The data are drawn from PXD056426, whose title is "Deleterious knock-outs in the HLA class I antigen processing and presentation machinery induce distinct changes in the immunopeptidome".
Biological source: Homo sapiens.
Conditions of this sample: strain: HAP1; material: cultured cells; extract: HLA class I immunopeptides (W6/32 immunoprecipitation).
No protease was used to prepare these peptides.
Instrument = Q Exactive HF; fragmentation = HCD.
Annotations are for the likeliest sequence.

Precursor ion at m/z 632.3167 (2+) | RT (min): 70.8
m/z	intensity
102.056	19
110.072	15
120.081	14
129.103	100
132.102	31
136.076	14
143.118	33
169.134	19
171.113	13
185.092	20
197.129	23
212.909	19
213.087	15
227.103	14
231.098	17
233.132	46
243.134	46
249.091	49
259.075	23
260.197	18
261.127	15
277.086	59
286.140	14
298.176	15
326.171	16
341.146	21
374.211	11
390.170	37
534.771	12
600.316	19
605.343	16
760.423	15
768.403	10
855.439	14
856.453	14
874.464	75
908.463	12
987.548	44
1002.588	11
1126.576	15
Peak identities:
mz,ion
132.102,y1
760.423,y6
874.464,y7
987.548,y8
277.086,b2
390.170,b3
243.134,y2-H2O
856.453,y7-H2O
213.087,b2-CH4SO
259.075,b2-H2O
326.171,b3-CH4SO
249.091,a2
600.316,parent-CH4SO^2
102.056,imm(E)
Possible sequences:
* M[+15.9949]EINERLTEL, 90%
Theoretical neutral mass: 1262.6177 Da | Error: +0.9 ppm | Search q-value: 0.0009 | Order not shown by the fragments: M1-E2, E5-E9